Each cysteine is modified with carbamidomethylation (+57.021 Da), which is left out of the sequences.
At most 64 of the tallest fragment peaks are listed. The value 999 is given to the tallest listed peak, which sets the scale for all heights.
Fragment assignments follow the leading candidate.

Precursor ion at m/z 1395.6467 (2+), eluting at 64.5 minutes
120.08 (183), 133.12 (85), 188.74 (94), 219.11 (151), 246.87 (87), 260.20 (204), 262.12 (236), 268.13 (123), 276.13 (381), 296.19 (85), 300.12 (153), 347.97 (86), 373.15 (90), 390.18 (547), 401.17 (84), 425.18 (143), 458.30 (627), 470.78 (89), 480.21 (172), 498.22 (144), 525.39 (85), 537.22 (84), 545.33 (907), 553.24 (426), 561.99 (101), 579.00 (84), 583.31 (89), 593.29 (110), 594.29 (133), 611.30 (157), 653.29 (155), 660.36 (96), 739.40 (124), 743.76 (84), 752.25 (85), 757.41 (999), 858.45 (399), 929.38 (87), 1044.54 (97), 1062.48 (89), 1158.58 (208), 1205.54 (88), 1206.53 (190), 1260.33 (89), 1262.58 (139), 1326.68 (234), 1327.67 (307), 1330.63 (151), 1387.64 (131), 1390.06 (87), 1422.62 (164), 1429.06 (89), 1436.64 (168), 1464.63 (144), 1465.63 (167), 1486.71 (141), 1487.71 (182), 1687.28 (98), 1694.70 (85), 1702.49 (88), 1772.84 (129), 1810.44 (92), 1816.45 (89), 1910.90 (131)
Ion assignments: 120.08 = imm(F) | 260.20 = y2 | 262.12 = b2 | 276.13 = internal FQ | 300.12 = internal PDS | 373.15 = b3-NH3 | 390.18 = b3 | 401.17 = internal TPDS | 425.18 = internal ETHG | 458.30 = y4 | 498.22 = internal PDSPT | 545.33 = y5 | 553.24 = b4 | 611.30 = internal PDSPTI | 660.36 = y6 | 739.40 = y7-H2O | 757.41 = y7 | 858.45 = y8 | 1044.54 = y9 | 1158.58 = y10 | 1205.54 = b10 | 1206.53 = b21-H2O++ | 1326.68 = y12 | 1436.64 = a12 | 1464.63 = b12 | 1465.63 = b12 iso1 | 1486.71 = y13 | 1487.71 = y13 iso1
Interpretation: [+43.0058]-AFQYVETHGEVCPANWTPDSPTIK
Confidence: 99%
Modified residues: carbamylation on the N-terminus; Calculated mass: 2789.2755 Da; Error: +1.2 ppm; Cleavages seen: 14 of 23; From protein: Thioredoxin-dependent peroxide reductase, mitochondrial (PRDX3, P30048); Residues: 218-241; Observed mass: 2789.279 Da

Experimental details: Sample: Homo sapiens. Experimental condition: clinical group: histologically normal; time: adult; material: CD4+ T cells; extract: basic reversed-phase peptide fractionation; method: basic reversed-phase fractionation, LTQ Orbitrap Elite; fraction: 08. The protein sample was treated with trypsin for digestion. Fragment ions were generated by HCD.